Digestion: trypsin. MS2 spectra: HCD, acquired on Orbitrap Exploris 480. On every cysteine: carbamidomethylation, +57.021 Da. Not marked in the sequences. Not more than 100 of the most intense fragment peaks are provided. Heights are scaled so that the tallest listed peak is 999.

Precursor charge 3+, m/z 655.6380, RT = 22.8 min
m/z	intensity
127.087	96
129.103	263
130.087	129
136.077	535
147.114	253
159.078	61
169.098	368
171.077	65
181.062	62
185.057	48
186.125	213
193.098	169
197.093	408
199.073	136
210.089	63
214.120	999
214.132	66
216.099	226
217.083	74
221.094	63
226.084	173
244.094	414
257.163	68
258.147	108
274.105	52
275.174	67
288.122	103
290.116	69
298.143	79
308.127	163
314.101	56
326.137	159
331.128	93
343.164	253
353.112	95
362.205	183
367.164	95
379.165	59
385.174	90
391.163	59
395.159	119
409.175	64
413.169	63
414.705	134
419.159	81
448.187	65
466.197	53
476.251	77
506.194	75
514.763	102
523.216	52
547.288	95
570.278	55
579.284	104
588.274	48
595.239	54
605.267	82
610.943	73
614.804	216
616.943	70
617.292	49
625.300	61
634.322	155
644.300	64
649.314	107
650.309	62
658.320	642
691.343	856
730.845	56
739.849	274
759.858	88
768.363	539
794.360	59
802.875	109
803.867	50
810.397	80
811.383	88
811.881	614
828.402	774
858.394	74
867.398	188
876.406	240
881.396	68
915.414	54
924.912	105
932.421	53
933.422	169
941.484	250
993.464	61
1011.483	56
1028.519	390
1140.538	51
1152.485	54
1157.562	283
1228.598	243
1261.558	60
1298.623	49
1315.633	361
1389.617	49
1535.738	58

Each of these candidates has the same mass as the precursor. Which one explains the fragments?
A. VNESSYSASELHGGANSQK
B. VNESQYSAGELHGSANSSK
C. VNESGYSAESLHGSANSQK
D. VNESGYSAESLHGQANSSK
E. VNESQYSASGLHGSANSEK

C. b and y ions matched to peaks: 12 for A, 11 for B, 25 for C, 22 for D and 10 for E.

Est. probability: 0.99
What each peak is: y1-H2O = 129.103, y1-NH3 = 130.087, imm. Y = 136.077, y1 = 147.114, internal SA = 159.078, a2 = 186.125, internal GY-CO = 193.098, b2-NH3 = 197.093, internal ES-H2O = 199.073, b2 = 214.120, internal SQ = 216.099, internal ES = 217.083, internal GY = 221.094, internal NE-H2O = 226.084, internal NE = 244.094, y2-H2O = 257.163, y2-NH3 = 258.147, internal ESG = 274.105, y2 = 275.174, internal SAE = 288.122, internal SGY-H2O = 290.116, internal SGY = 308.127, b3-NH3 = 326.137, internal NES = 331.128, b3 = 343.164, y3 = 362.205, internal GYSA = 379.165, internal SGYS = 395.159, b4-NH3 = 413.169, y8^2 = 414.705, y4 = 476.251, y10^2 = 514.763, y5 = 547.288, y11-H2O^2 = 570.278, y11^2 = 579.284, y12^2 = 614.804, y6-NH3 = 617.292, y6 = 634.322, y13-H2O^2 = 649.314, y13^2 = 658.320, y7 = 691.343, y14-H2O^2 = 730.845, y14^2 = 739.849, y15^2 = 768.363, y16-H2O^2 = 802.875, y8-H2O = 810.397, y16^2 = 811.881, y8 = 828.402, y17-H2O^2 = 867.398, y17^2 = 876.406, y18-NH3^2 = 924.912, y18^2 = 933.422, y9 = 941.484, y10-NH3 = 1011.483, y10 = 1028.519, y11-NH3 = 1140.538, y11 = 1157.562, y12 = 1228.598, y13 = 1315.633